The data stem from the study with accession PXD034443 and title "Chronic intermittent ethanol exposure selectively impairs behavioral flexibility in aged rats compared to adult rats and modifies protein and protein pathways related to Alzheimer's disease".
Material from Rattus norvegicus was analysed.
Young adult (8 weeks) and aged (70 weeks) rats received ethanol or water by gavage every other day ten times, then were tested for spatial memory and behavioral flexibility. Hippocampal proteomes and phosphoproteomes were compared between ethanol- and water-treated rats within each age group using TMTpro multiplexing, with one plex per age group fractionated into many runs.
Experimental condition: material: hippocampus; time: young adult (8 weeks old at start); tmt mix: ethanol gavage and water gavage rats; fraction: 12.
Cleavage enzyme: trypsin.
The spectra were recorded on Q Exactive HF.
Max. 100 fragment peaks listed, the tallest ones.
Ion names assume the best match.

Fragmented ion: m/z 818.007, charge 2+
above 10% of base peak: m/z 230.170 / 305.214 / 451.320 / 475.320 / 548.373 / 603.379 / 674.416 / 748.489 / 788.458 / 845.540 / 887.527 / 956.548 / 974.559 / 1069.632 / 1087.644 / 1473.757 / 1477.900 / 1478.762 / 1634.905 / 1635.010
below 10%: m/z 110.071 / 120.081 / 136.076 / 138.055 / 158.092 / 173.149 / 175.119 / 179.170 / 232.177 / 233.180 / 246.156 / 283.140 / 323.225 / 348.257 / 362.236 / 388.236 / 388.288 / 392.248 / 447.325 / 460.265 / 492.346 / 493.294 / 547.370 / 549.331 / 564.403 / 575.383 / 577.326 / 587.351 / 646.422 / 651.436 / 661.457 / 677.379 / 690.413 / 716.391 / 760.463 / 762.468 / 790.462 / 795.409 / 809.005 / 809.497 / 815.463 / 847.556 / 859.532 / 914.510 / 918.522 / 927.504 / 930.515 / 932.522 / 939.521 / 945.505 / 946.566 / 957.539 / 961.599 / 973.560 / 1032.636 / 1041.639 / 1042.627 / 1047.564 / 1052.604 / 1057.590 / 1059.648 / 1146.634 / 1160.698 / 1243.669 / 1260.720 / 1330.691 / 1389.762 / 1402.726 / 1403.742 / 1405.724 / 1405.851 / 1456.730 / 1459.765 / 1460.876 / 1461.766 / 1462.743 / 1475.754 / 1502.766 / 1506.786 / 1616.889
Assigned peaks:
ion	m/z
y1	451.320
y2	548.373
y3	661.457
y4	748.489
y5	847.556
y6	961.599
y7	1032.636
y8	1160.698
b1	362.236
b2	475.320
b3	603.379
b4	674.416
b5	788.458
b6	887.527
b7	974.559
b8	1087.644
b7-H2O	956.548
b7-NH3	957.539
b8-H2O	1069.632
a2	447.325
a3	575.383
a4	646.422
a5	760.463
a6	859.532
a7	946.566
a8	1059.648
prec-H2O²⁺	809.005
prec-NH3²⁺	809.497
prec	1635.010
intact tag	305.214
Interpretation: (tmtpro)-GLQANVSIPK(tmtpro)
Conf.: 0.99
Mods: a TMTpro tag on the N-terminus and a TMTpro tag on K10
Explained intensity: 57%
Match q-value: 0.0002
Species: Rattus norvegicus
Precursor neutral mass: 1633.999 Da